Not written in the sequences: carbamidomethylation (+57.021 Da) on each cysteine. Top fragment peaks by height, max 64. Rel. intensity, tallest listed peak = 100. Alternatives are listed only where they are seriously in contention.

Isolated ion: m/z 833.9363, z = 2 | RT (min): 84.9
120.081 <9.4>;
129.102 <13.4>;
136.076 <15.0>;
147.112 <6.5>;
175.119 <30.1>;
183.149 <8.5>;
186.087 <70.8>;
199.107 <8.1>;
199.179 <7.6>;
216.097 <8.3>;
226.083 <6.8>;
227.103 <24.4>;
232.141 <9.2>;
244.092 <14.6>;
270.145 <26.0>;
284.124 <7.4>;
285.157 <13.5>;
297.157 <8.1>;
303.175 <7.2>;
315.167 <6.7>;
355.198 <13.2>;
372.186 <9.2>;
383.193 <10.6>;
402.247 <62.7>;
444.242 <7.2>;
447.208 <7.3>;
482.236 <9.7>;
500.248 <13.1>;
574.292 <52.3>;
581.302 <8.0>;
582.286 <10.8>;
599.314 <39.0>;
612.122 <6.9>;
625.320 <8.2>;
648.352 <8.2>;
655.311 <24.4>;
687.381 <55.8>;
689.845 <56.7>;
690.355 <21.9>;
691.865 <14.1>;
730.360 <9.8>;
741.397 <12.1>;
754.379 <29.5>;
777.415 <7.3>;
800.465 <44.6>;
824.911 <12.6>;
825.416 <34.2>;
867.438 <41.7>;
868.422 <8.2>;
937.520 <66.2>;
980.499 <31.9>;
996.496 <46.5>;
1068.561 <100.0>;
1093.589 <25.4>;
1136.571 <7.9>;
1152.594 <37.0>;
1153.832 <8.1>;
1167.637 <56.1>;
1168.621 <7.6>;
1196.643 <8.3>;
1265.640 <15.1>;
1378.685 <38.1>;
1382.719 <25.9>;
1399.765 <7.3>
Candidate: ANVSQVMHIIGDVAGR (99%)
Modified residues: none
Calculated mass: 1665.8621 Da
Mass error: -2.4 ppm
Matched intensity: 60%
Backbone bonds with an ion: 13 of 15
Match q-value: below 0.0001
Neutral mass: 1665.858 Da
Residues whose order the peaks leave open: A1-N2, G11-D12
Ion assignments: 175.119 y1, 232.141 y2, 303.175 y3, 402.247 y4, 574.292 y6, 687.381 y7, 800.465 y8, 937.520 y9, 1068.561 y10, 1167.637 y11, 648.352 y12++, 1382.719 y13, 691.865 y13++, 741.397 y14++, 186.087 b2, 285.157 b3, 372.186 b4, 500.248 b5, 599.314 b6, 730.360 b7, 980.499 b9, 1093.589 b10, 1265.640 b12, 482.236 b5-H2O, 581.302 b6-H2O, 582.286 b6-NH3, 825.416 precursor-NH3++, 216.097 SQ internal, 297.157 VSQ-H2O internal, 315.167 VSQ internal

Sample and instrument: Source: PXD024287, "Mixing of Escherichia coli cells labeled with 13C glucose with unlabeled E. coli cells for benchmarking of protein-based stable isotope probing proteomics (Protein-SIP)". Species: Escherichia coli. Benchmark for protein-based stable isotope probing (Protein-SIP) algorithms. Escherichia coli was grown to near-complete labeling on M9 glucose in which 1% or 10% of the glucose was single-carbon (13C2) or fully labeled (13C1-6) 13C glucose, in triplicate cultures. Labeled cells were then mixed with unlabeled cells at fixed ratios (50% to 99% unlabeled) to test quantification of partial labeling. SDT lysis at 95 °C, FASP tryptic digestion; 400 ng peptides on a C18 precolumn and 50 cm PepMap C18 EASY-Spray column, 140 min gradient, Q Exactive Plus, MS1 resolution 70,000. Sample conditions: strain: K-12; material: cell pellet; medium: M9 minimal medium with glucose. Digestion of the proteins employed trypsin. Acquisition: HCD on Q Exactive Plus.